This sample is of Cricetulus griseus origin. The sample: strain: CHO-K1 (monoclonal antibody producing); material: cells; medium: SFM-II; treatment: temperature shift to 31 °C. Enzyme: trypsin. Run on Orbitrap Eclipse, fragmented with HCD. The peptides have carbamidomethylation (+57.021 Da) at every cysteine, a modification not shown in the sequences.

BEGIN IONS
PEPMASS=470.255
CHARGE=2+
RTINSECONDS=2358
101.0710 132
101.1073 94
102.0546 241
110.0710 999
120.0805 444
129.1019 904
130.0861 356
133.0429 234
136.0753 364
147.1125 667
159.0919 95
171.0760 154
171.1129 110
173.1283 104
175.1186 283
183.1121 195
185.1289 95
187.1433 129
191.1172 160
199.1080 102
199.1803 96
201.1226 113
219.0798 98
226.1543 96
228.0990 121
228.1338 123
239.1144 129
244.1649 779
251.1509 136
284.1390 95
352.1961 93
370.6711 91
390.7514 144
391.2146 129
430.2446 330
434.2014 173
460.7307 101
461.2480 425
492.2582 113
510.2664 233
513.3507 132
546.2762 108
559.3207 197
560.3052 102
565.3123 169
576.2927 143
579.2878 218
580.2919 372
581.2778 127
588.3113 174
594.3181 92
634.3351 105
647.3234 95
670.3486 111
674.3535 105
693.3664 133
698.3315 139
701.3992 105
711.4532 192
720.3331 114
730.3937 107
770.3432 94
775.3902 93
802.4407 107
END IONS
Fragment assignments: 101.1073 = imm(K) | 110.0710 = imm(H) | 129.1019 = y1-H2O | 130.0861 = y1-NH3 | 147.1125 = y1 | 159.0919 = imm(W) | 239.1144 = b2 | 430.2446 = y3 | 461.2480 = precursor-H2O 2+ | 492.2582 = b5-H2O | 510.2664 = b5 | 701.3992 = y6 | 775.3902 = b7-H2O | 802.4407 = y7
Top candidate: HTSALPWK
Posterior probability: 95%
Modifications: none; Chemical formula: C44H66N12O11; Calculated mass: 938.4974 Da; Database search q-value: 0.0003